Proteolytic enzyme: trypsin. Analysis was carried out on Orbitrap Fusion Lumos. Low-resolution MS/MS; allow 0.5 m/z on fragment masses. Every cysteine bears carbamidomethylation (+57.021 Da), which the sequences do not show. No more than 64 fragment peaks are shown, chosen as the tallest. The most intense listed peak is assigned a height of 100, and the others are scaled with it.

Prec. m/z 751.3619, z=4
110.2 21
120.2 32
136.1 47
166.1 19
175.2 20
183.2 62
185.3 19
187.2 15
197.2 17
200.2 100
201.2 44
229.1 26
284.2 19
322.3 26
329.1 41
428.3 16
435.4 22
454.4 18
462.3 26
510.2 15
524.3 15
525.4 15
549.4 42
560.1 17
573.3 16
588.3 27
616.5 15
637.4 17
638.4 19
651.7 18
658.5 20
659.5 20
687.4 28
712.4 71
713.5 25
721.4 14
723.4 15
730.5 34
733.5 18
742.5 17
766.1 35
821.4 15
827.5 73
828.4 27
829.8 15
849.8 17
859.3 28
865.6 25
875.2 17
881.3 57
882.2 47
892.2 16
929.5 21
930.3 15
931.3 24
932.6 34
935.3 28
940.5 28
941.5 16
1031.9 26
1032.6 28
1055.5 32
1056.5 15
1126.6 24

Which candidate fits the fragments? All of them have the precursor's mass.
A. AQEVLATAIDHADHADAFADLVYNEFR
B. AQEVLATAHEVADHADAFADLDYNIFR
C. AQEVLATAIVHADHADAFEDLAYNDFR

B: AQEVLATAHEVADHADAFADLDYNIFR. Counting the matched b and y ions gives 20 for A, 24 for B and 12 for C.

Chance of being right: 99%
Ion assignments: b2 200.2, y6 827.5, y5 712.4, immonium Y 136.1, y4 549.4, b3 329.1, y13++ 766.1, y12++ 730.5, immonium F 120.2, y8 1055.5, y7 940.5, y23+++ 859.3, y6 isotope 828.4, y2 322.3, b17++ 865.6, y9 1126.6, y3 435.4, immonium H 110.2, y1 175.2, y10++ 637.4, y7 isotope 941.5, b4 428.3, y15++ or y24+++ 892.2, y8 isotope 1056.5, b5-NH3 524.3